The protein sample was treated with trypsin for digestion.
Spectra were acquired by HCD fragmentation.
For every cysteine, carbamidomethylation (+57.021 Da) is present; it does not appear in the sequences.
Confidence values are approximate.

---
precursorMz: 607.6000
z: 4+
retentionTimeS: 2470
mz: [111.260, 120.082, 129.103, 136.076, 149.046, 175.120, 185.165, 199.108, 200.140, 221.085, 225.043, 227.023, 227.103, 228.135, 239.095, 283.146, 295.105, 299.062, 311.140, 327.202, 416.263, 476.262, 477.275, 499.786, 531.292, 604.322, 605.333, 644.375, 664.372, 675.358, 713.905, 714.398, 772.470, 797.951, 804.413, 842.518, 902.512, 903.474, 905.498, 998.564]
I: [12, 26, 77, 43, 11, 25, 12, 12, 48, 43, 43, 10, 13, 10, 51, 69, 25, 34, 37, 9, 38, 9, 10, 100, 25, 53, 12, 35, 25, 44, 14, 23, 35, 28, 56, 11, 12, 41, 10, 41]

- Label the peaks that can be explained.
  - y1 +R, 175.12
- y3 +QI, 416.26
- y4 +D, 531.29
- y5 +L, 644.38
- y6 +K, 772.47
- y8 +PE, 998.56
- y8++, 499.79
- y11++ +ITD, 664.37
- y12++ +V, 713.91
- y12+++, 476.26
- y16++, 905.50
- b8, 902.51
- b13+++, 477.28
- VQV internal, 327.20

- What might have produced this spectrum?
  1) TKM[+15.9949]KLGVQVVITDPEKLDQIR (confidence 98%)

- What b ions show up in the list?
  b8 and b13.

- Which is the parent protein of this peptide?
  T-complex protein 1 subunit alpha (TCP1, P17987), residues 244 to 264.

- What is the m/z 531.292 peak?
  The peak at m/z 531.292 comes from y4, that is, the last 4 residues (DQIR), charge 1+.

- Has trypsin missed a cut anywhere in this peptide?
  3 skipped, after K2, K4 and K16.